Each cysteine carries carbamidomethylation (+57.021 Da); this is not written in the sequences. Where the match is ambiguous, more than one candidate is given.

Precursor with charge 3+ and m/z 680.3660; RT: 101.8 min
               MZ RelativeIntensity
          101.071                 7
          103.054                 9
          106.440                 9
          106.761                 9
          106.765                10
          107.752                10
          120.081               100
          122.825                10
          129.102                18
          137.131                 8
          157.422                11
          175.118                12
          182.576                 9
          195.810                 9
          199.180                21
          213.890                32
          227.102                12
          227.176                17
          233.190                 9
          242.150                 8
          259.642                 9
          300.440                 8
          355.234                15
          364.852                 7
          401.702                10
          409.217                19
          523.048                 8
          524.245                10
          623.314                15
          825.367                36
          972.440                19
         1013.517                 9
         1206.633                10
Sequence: LLLQLFPELFSDVDFSR, probability 90%
Matched intensity: 58% | Bond coverage: 7 of 16 | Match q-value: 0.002 | Protein: BEN domain-containing protein 3 (Bend3, Q6PAL0) | Protein positions: 267-283 | Protein's organism: Mus musculus | Measured neutral mass: 2038.076 Da | Order taken from the database: L3-L9, S11-D12, F15-S16
Fragment assignments: 101.071 [Imm-Q] | 120.081 [Imm-F] | 175.118 [y1] | 199.180 [a2] | 227.102 [int. PE] | 227.176 [b2] | 242.150 [int. LQ] | 355.234 [int. LLQ] | 409.217 [y3] | 524.245 [y4] | 623.314 [y5] | 825.367 [y7] | 972.440 [y8]

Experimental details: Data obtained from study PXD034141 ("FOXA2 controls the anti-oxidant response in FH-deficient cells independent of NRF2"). The sample was prepared from Mus musculus. Recorded for this sample: strain: Fh1-/- clone 1 cell line; material: cells; genotype: Fh1 knockout; time: 48 hours culture; extract: RIME immunoprecipitation, on-bead tryptic digest. Proteins were subjected to digestion with trypsin. Mass spectrometer Q Exactive HF, fragmentation HCD.